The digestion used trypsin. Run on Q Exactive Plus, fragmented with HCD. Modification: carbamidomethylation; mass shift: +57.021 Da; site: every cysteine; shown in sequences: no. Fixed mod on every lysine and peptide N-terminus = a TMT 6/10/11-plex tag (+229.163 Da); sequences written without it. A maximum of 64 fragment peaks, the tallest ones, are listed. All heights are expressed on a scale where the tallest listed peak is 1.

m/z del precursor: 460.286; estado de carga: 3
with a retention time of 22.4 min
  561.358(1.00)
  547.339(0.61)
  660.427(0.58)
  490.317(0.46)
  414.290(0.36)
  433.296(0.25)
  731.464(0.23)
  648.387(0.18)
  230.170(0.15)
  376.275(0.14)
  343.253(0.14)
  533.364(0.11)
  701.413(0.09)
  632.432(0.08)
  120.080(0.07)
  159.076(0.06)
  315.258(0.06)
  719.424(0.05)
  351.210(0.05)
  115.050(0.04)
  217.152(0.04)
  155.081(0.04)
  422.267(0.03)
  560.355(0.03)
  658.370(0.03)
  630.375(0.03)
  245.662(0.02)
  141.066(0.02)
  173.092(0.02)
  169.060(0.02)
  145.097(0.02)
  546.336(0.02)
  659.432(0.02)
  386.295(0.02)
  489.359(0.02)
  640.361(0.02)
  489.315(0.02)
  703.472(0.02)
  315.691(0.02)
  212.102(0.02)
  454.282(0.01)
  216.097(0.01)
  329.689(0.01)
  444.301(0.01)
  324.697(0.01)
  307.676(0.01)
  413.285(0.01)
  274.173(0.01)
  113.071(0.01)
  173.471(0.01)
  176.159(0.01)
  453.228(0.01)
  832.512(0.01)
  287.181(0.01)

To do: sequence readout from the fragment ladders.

The precursor at m/z 460.286 with charge 3+ has a neutral mass of 1377.836 Da.

y ladder as read from the C-terminus, with water plus a proton (19.018) as the base:
y1 376.275: +357.257 = K(+229.16)
y2 433.296: +57.021 = G
y3 490.317: +57.021 = G
y4 547.339: +57.022 = G
y5 648.387: +101.048 = T
y6 719.424: +71.037 = A
The last y ion falls 659.42 short of MH+, which corresponds to a gap, not read here

Beginning at a proton (1.007), read the b ions from the N-terminus:
b1 343.253: +342.246 = L/I with the terminal +229.16
b2 414.290: +71.037 = A
b3 561.358: +147.068 = F
b4 660.427: +99.069 = V
b5 731.464: +71.037 = A
b6 832.512: +101.048 = T

This spectrum was matched to IAFVATGGGK, which has a computed mass of 1377.839 Da. Note that the steps do not separate L from I.

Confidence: very high, 99%
Peak identities:
ion	m/z
int(GG)	115.050
immonium F	120.080
int(TG-H2O)	141.066
int(AT-CO)	145.097
int(AT-H2O)	155.081
int(TG)	159.076
int(AT)	173.092
int(TGG)	216.097
y2++	217.152
cleaved tag	230.170
y3++	245.662
y4++	274.173
a1	315.258
y5-H2O++	315.691
y5++	324.697
b1	343.253
y6-H2O++	351.210
y1	376.275
a2	386.295
b2	414.290
y2	433.296
precursor-H2O+++	454.282
y3	490.317
a3	533.364
y4	547.339
b3	561.358
y5-H2O	630.375
a4	632.432
y5	648.387
b4	660.427
y6-H2O	701.413
a5	703.472
y6	719.424
b5	731.464
b6	832.512